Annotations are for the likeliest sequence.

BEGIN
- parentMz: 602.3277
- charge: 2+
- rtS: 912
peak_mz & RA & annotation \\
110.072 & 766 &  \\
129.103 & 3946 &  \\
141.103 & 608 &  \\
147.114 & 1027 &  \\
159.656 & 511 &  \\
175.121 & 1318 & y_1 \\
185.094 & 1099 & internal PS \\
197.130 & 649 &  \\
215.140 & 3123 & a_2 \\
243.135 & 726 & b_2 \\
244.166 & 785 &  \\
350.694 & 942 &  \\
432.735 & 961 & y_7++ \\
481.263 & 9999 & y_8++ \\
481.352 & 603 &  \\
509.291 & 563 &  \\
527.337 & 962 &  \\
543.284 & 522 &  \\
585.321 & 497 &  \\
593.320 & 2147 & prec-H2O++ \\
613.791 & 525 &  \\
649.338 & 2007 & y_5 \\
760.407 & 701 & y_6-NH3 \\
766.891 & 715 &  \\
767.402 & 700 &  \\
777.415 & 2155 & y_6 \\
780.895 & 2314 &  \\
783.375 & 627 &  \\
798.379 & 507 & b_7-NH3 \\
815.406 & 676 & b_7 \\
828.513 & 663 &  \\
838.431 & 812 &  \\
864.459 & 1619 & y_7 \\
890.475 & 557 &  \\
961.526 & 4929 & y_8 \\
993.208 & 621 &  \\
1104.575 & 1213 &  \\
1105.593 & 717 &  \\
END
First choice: ELPSKMETLR
Confidence: 99%
Mods: none | Intensity explained: 59% | Measured neutral mass: 1202.641 Da

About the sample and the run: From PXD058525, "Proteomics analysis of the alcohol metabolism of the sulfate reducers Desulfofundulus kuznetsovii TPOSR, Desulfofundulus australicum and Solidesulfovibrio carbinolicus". Sample conditions: material: cells; genotype: wild type; treatment: electron donor: ethanol; dose: 20 mM; medium: sulfate basal medium with cobalt and vitamin B12; time: mid-exponential phase. Peptides were generated by digestion with trypsin. For these measurements the instrument was Orbitrap Exploris 480 and fragmentation was done by HCD.